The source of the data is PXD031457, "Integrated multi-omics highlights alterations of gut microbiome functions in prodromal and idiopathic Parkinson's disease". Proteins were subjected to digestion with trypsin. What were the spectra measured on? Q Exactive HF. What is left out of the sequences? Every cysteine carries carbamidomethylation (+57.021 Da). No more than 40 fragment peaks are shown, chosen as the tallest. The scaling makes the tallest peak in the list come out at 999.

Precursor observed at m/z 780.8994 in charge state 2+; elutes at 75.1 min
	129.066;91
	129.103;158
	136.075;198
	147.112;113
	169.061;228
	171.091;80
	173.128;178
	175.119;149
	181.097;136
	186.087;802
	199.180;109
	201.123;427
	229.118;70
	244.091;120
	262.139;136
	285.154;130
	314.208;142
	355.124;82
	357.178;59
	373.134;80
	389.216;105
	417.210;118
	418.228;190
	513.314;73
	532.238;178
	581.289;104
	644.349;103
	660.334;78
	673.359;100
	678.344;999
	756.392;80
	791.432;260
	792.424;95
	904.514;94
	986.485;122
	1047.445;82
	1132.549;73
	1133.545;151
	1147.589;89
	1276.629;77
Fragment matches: y1 (147.112), y2 (262.139), y4 (418.228), y5 (581.289), y6 (678.344), y7 (791.432), y8 (904.514), y10 (1147.589), y11 (1276.629), b2 (186.087), b3 (285.154), y1-H2O (129.103), y6-H2O (660.334), b2-NH3 (169.061), internal VE (229.118), internal DQ (244.091), internal EDQ-H2O (355.124), internal QVE (357.178), internal EDQ (373.134), internal PYGV (417.210), internal PYGVD (532.238), imm. Y (136.075), y7 M+1 (792.424)
Best candidate: GQVEDQILPYGVDK - firm
Modified residues: none
Theoretical neutral mass: 1559.7831 Da
Mass error: +0.7 ppm
Intensity explained: 67%
Bonds covered: 10 of 13
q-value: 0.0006
Stretches of unproven order: G1-Q2, D5-Q6, G11-V12
Probable second peptide in the scan: TVLIANTSDMPVAAR/2 at m/z 779.92, with y1 (175.119), b2 (201.123), b3 (314.208), y5 (513.314), y6 (644.349), y11 (1132.549)